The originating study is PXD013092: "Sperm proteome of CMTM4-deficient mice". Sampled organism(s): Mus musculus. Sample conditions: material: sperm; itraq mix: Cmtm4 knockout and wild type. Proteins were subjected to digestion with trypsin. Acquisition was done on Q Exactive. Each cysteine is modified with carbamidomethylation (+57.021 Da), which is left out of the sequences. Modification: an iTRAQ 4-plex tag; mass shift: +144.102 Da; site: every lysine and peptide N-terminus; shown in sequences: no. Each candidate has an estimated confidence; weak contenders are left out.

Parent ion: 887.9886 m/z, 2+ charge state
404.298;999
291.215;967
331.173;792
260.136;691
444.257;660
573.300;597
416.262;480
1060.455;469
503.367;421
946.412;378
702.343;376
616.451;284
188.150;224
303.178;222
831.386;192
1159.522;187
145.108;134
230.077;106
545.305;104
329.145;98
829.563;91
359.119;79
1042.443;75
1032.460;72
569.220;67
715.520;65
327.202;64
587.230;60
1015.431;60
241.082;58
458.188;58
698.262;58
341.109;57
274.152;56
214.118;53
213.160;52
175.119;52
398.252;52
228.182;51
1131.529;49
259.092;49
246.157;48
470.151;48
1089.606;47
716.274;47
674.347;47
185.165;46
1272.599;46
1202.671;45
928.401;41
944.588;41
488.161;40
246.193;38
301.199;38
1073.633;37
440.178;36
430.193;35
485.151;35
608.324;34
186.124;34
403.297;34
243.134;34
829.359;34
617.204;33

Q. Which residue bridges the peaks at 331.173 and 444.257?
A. The spacing of 113.084 matches leucine or isoleucine (L/I), whose residue mass is 113.084.

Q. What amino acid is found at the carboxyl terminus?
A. K, lysine.

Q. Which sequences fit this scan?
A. DALEEEDNVLVLK
Certainty: almost certain, 99%

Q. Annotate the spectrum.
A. 291.22 [y(1)], 404.30 [y(2)], 503.37 [y(3)], 616.45 [y(4)], 715.52 [y(5)], 829.56 [y(6)], 944.59 [y(7)], 1073.63 [y(8)], 1202.67 [y(9)], 260.14 [b(1)], 331.17 [b(2)], 444.26 [b(3)], 573.30 [b(4)], 702.34 [b(5)], 831.39 [b(6)], 946.41 [b(7)], 1060.46 [b(8)], 1159.52 [b(9)], 1272.60 [b(10)], 928.40 [b(7)-18], 1042.44 [b(8)-18], 303.18 [a(2)], 416.26 [a(3)], 545.31 [a(4)], 674.35 [a(5)], 1032.46 [a(8)], 1131.53 [a(9)], 185.17 [internal VL-28], 186.12 [internal NV-28], 213.16 [internal VL], 214.12 [internal NV], 230.08 [internal DN], 241.08 [internal EE-18], 243.13 [internal LE], 259.09 [internal EE], 327.20 [internal NVL], 329.15 [internal DNV], 341.11 [internal EDN-18], 359.12 [internal EDN], 458.19 [internal EDNV], 488.16 [internal EEDN], 145.11 [tag ion]

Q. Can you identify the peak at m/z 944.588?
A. The ion y(7) gives the peak at m/z 944.588; it corresponds to the last 7 residues (DNVLVLK), charge 1+.